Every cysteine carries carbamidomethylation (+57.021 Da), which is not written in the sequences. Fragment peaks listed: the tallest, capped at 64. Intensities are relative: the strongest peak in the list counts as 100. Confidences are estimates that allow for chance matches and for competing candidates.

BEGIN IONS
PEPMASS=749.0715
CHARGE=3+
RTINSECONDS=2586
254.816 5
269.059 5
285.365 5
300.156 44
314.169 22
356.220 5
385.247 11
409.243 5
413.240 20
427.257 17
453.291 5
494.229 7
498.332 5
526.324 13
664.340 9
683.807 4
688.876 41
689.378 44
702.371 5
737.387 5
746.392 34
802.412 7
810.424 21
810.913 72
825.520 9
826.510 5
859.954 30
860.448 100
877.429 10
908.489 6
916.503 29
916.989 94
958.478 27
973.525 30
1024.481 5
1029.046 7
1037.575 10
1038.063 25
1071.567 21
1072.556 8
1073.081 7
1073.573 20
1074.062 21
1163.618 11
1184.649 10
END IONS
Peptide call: VAEILVEN(+0.98)GRPVEFGQALFR
Reliability: 40%
Marked peaks:
ion	m/z
y15^2+	860.448
y16^2+	916.989
y14^2+	810.913
b3	300.156
y12^2+ 13C	689.378
y12^2+	688.876
y13^2+	746.392
y17^2+	973.525
y18^2+	1038.063
int. AEI	314.169
y19^2+	1073.573
b4	413.240
int. AEIL	427.257
b5	526.324
y10	1163.618
a4	385.247
y18-H2O^2+	1029.046
int. EIL	356.220
y13-H2O^2+	737.387
a5	498.332

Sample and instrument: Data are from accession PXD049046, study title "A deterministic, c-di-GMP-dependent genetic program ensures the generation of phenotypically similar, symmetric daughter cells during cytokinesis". Species sampled: Myxococcus xanthus. Sample details: material: cells; treatment: biotin 100 µM and cephalexin 35 µg/ml; time: 4 h; medium: 1% CTT liquid medium; extract: streptavidin enrichment of biotinylated proteins, on-bead tryptic digest. The proteins were cleaved with trypsin. Data were collected with HCD fragmentation on Orbitrap Exploris 480.